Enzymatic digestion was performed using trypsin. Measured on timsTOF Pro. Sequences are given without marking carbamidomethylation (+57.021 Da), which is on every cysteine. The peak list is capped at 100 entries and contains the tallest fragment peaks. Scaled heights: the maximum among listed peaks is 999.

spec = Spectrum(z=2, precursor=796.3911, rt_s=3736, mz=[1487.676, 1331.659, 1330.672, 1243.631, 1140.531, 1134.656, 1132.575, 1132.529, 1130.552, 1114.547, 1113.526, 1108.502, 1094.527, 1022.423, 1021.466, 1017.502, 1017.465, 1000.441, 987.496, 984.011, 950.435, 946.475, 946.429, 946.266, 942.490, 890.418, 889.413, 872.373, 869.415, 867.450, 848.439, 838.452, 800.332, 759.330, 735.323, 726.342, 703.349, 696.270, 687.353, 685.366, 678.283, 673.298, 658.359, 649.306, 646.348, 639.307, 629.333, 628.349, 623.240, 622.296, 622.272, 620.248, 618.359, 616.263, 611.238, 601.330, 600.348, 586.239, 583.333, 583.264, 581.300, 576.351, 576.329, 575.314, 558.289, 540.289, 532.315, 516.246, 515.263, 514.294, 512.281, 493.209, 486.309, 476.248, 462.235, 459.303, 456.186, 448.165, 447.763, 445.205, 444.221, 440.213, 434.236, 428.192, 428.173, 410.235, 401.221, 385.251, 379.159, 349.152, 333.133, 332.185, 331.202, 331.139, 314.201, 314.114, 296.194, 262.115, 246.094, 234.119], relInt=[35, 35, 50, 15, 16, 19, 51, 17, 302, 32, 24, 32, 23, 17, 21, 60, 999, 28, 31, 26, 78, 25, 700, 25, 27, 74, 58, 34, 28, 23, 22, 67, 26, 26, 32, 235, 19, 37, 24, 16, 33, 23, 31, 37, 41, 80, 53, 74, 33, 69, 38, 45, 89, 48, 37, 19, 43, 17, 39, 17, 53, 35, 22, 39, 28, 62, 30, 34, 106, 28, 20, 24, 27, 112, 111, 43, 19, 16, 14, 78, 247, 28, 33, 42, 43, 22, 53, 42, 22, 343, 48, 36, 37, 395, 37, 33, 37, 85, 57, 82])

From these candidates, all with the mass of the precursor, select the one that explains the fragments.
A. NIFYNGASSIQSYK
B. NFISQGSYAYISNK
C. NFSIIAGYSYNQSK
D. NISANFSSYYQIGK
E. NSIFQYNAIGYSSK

It is C, NFSIIAGYSYNQSK. b and y ions matched in the spectrum: 0 for A, 4 for B, 15 for C, 1 for D and 3 for E.

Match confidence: 99%
Explained peaks:
b2 262.115
b3-H2O 331.139
b3 349.152
AGYS internal 379.159
b4-H2O 444.221
y7++ 445.205
b4 462.235
y4 476.248
b5-NH3 558.289
b5 575.314
a6 618.359
y5-NH3 622.272
b6-H2O 628.349
b6-NH3 629.333
y5 639.307
b6 646.348
b7-H2O 685.366
y6 726.342
b8-H2O 848.439
y7-NH3 872.373
y7 889.413
y8 946.429
y9-NH3 1000.441
y9 1017.465
y10-NH3 1113.526
y10 1130.552
y11 1243.631
y12 1330.672